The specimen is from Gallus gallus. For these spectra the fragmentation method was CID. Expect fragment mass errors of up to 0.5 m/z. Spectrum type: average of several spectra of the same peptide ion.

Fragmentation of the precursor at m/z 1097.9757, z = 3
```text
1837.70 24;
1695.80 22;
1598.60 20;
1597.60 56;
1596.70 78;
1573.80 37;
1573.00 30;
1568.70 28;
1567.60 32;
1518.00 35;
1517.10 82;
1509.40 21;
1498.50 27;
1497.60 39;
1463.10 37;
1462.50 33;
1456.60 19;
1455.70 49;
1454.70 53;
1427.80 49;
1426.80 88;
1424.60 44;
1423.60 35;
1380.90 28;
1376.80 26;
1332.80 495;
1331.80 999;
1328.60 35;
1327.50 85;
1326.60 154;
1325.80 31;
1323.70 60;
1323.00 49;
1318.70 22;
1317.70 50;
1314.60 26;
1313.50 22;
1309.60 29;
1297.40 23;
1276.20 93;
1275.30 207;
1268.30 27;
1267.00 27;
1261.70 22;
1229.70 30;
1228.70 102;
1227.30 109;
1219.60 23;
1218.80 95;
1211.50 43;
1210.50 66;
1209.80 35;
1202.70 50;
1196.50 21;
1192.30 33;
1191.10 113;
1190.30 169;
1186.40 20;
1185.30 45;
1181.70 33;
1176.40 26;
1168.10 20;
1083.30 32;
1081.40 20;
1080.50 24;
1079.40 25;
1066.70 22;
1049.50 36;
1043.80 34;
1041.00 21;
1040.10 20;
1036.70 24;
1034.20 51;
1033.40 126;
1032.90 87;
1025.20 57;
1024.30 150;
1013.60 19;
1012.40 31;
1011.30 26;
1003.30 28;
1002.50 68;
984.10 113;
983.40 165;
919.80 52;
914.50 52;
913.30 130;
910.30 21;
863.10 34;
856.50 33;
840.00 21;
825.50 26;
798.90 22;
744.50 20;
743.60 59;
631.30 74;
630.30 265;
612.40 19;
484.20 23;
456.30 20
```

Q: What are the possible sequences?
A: IAALATTGQMARKLAVQLKVQWGIIPSWIK (high, 99%)

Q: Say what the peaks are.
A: 1331.80 b25^2; 630.30 y5; 1275.30 b24^2; 1190.30 b22^2; 983.40 b19^2; 1326.60 y11; 1024.30 b20-H2O^2 or b20-NH3^2; 913.30 y8; 1033.40 b20^2; 1227.30 y10; 1218.80 b23^2; 1426.80 y25^2 or b14; 1327.50 y11 M+1; 1517.10 b28^2; 1596.70 b16; 631.30 y5 M+1; 1597.60 b16 M+1; 1454.70 y12; 1455.70 y12 M+1; 1497.60 b15; 856.50 y7; 1325.80 y23^2; 1309.60 y11-NH3; 1498.50 b15 M+1; 1313.50 b13; 1695.80 y14; 798.90 b16^2

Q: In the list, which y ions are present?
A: y5, y7, y8, y10, y11, y12, y14 and y23.

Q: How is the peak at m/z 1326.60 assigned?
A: m/z: 1326.60 | Ion: y11 | Description: the last 11 residues (VQWGIIPSWIK), charge 1+

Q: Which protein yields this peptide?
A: Vitellogenin-1 (VTG1, P87498), residues 1513 to 1542.